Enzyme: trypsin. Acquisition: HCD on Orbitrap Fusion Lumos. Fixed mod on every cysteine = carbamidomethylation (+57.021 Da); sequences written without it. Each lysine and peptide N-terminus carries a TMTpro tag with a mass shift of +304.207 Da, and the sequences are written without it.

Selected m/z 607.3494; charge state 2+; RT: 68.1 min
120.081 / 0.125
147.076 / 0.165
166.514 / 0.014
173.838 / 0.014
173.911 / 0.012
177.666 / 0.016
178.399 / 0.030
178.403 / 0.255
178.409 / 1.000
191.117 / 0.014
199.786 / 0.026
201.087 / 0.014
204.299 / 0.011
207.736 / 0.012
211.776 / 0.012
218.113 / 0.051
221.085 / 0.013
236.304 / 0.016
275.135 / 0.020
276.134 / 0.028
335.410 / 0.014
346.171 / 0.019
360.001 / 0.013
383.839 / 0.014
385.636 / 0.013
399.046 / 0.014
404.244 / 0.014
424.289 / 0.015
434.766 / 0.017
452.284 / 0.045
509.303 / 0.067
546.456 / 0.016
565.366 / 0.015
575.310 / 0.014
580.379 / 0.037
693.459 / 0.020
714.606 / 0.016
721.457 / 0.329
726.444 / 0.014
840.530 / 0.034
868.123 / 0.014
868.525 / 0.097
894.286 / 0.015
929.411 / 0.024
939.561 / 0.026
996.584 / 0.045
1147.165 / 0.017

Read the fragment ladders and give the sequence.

Taking the precursor at m/z 607.3494 with its charge of 2+, we get a neutral mass of 1212.684 Da.

y series, C-terminal end first, starting from the mass of water plus a proton (19.018):
y1 147.076: +128.058 = Q
y2 218.113: +71.037 = A
y3 275.135: +57.022 = G
y4 346.171: +71.036 = A
Whole peptide (MH+) minus the last y ion: 867.52 = a gap, not read here

From a start of one proton (1.007), the b ions read from the N-terminal end:
b1 452.284: +451.277 = F with the terminal +304.21
b2 509.303: +57.019 = G
b4 721.457: +212.154 = possibly L/I + V
b5 868.525: +147.068 = F
b6 939.561: +71.036 = A
b7 996.584: +57.023 = G
Taking water and the last b ion from MH+ leaves 199.10 = possibly A + Q

These singly charged ions give only part of the sequence: FG[gap 212.154]FAGAQ.

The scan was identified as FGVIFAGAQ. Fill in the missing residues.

212.154 Da is VI, whose residues add up to 212.152.
Peptide mass: 1212.683 Da (calculated).

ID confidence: confident, 99%
Annotation:
147.076 y(1)
218.113 y(2)
275.135 y(3)
346.171 y(4)
452.284 b(1)
509.303 b(2)
721.457 b(4)
868.525 b(5)
939.561 b(6)
996.584 b(7)
201.087 y(2)-NH3
424.289 a(1)
580.379 a(3)
693.459 a(4)
840.530 a(5)
276.134 int. FAG
120.081 immonium F